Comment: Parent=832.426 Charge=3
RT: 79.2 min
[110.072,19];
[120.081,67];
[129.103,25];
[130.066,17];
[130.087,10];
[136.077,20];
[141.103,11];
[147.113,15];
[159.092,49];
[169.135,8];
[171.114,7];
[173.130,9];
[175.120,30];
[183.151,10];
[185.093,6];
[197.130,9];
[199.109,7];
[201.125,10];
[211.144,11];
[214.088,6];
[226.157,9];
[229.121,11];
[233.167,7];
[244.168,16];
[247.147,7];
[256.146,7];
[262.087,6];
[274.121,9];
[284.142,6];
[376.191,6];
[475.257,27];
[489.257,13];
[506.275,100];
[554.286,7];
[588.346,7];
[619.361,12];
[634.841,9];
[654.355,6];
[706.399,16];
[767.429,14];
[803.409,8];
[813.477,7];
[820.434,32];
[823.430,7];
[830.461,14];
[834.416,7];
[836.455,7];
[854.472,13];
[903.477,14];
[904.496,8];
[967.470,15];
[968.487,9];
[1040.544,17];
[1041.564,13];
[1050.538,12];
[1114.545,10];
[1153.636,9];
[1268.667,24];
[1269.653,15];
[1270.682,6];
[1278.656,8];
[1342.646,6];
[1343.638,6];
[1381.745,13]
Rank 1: KPTPTELSWIDLFM[+15.9949]NSIPSFR
Probability: 99%
Formula: C115H175N27O33S
Intensity explained: 65%
Bond coverage: 14 of 20
Precursor neutral mass: 2494.256 Da
Residues the ladder does not order: K1-P2, T3-E6, P18-F20
Peak identities: 120.081: immonium F | 159.092: immonium W | 171.114: int(PT-CO) | 173.130: int(LS-CO) | 175.120: y1 | 183.151: int(IP-CO) | 185.093: int(PS) | 199.109: int(PT) | 201.125: int(LS) | 211.144: int(IP) | 226.157: b2 | 229.121: int(ID) | 262.087: int(M[+15.9949]N) | 274.121: int(SW) | 376.191: int(DLF) | 489.257: y4-NH3 | 506.275: y4 | 619.361: y5 | 634.841: b11^2 | 654.355: b6 | 706.399: y6 | 767.429: b7 | 803.409: y7-NH3 | 820.434: y7 | 836.455: b8-H2O | 854.472: b8 | 903.477: y8-CH4SO | 967.470: y8 | 1040.544: b9 | 1050.538: y9-CH4SO | 1114.545: y9 | 1153.636: b10 | 1268.667: b11 | 1278.656: y11-CH4SO | 1342.646: y11 | 1381.745: b12

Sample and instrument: Proteolytic enzyme: trypsin. Spectra were acquired by HCD fragmentation.